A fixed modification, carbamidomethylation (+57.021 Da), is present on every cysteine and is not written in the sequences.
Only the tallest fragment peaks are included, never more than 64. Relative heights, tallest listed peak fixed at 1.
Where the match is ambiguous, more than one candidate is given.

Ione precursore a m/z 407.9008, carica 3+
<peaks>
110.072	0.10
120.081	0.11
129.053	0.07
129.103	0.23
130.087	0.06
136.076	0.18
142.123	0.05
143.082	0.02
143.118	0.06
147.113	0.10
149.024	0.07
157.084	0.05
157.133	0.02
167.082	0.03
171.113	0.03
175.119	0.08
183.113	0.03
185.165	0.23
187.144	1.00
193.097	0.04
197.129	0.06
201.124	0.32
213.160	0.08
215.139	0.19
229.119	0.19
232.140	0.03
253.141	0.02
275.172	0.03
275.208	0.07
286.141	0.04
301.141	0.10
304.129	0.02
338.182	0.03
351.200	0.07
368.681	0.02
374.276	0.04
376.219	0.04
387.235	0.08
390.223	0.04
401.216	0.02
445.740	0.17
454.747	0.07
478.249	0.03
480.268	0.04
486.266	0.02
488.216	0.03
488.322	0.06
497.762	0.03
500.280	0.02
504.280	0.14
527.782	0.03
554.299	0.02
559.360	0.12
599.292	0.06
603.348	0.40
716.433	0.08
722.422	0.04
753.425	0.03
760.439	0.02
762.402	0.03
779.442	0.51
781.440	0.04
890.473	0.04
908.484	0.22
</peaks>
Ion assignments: {"147.113": "y1 +K", "275.208": "y2 +K", "374.276": "y3 +V", "488.322": "y4 +N", "559.360": "y5 +A", "722.422": "y6 +Y", "779.442": "y7 +G", "390.223": "y7^2+", "908.484": "y8 +E", "454.747": "y8^2+", "504.280": "y9^2+ +V", "215.139": "b2 +TI", "129.103": "y1-H2O", "130.087": "y1-NH3", "890.473": "y8-H2O", "445.740": "y8-H2O^2+", "197.129": "b2-H2O", "187.144": "a2", "185.165": "IV-CO internal", "201.124": "VE-CO internal", "213.160": "IV internal", "229.119": "VE internal", "286.141": "VEG internal", "136.076": "immonium Y"}
Peptide call: TIVEGYANVKK
Match confidence: 99%
Other possibilities: n/a
Monoisotopic mass: 1220.6765 Da | Error: +3.3 ppm | Cleavages seen: 9 of 10 | Source protein: Syndetin (VPS50, Q96JG6) | Organism: Homo sapiens | Precursor neutral mass: 1220.681 Da

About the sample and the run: Origin (species): Homo sapiens. Proteins were subjected to digestion with trypsin. Fragmentation = HCD.